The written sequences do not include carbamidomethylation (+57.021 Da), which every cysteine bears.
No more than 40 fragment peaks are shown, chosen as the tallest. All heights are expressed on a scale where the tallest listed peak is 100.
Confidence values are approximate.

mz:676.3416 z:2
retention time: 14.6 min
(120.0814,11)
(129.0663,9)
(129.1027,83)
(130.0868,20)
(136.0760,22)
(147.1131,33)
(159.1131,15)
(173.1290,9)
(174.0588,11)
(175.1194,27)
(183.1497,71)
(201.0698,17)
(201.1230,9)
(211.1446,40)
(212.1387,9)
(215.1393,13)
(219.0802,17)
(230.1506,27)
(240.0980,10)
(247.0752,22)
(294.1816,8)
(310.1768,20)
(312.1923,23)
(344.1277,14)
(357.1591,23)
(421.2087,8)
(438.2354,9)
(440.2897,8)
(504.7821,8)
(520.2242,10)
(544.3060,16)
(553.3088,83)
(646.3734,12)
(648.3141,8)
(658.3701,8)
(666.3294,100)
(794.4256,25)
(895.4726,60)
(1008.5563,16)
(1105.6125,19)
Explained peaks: 147.1131 y1, 310.1768 y2, 438.2354 y3, 666.3294 y5, 794.4256 y6, 895.4726 y7, 1008.5563 y8, 504.7821 y8(2+), 1105.6125 y9, 553.3088 y9(2+), 247.0752 b2, 344.1277 b3, 129.1027 y1-H2O, 130.0868 y1-NH3, 421.2087 y3-NH3, 544.3060 y9-H2O(2+), 219.0802 a2, 183.1497 int(PL-CO), 211.1446 int(PL), 212.1387 int(TK-H2O), 215.1393 int(LT), 230.1506 int(TK), 294.1816 int(PLT-H2O), 312.1923 int(PLT), 357.1591 int(PMQ), 440.2897 int(PLTK), 520.2242 int(PMQY), 136.0760 immonium Y
Hits:
1. MDPLTKPMQYK	0.99
Chemical formula: C60H98N14O17S2 | Calculated mass: 1350.6676 Da | Protein match: Ubiquitin carboxyl-terminal hydrolase 15 (USP15, Q9Y4E8) | Taxon: Homo sapiens | Residues whose order the peaks leave open: M1-D2, P7-M8

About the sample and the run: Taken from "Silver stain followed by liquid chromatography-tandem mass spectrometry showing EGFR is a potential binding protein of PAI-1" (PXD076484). This sample is of Homo sapiens origin. Experimental condition: strain: Panc-1; material: pancreatic ductal adenocarcinoma cells; treatment: pull-down with bait Flag-PAI-1; extract: anti-Flag immunoprecipitate. enzyme=trypsin. Instrument = Q Exactive Plus; fragmentation = HCD.